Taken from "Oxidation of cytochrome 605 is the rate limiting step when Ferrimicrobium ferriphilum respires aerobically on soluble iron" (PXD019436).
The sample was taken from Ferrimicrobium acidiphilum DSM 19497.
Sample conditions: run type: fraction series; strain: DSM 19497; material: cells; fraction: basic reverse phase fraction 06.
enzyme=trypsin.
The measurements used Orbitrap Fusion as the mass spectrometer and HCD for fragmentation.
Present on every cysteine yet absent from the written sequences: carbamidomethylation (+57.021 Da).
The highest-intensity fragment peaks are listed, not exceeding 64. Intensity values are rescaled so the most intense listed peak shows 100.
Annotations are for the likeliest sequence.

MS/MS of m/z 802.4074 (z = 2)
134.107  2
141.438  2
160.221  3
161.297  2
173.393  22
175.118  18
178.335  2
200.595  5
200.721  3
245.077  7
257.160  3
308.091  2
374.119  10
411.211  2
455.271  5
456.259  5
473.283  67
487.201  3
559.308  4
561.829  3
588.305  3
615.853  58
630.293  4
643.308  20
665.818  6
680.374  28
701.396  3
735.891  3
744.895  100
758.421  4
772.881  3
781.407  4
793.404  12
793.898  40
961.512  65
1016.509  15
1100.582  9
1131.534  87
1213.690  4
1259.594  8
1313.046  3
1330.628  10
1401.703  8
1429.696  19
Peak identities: 175.118: y1 +R | 473.283: y4 +QAV | 588.305: y5 +D | 701.396: y6 +L | 961.512: y8 +PY | 559.308: y9^2 +R | 615.853: y10^2 +L | 680.374: y11^2 +E | 744.895: y12^2 +E | 245.077: b2 +DE | 374.119: b3 +E | 487.201: b4 +L | 643.308: b5 +R | 1016.509: b8 +PYL | 1131.534: b9 +D | 1259.594: b10 +Q | 630.293: b10^2 | 1330.628: b11 +A | 665.818: b11^2 | 1429.696: b12 +V | 257.160: y2-NH3 | 455.271: y4-H2O | 456.259: y4-NH3 | 1100.582: y9-NH3 | 735.891: y12-H2O^2 | 1401.703: a12 | 793.404: precursor-H2O^2 | 793.898: precursor-NH3^2
Proposed peptide: DEELRPYLDQAVR
Conf.: 0.99
Also possible: -
Modified residues: none; Chemical formula: C69H110N20O24; Bond coverage: 11 of 12; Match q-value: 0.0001; From protein: Trigger factor (tig, A0A0D8FY46); Measured neutral mass: 1602.800 Da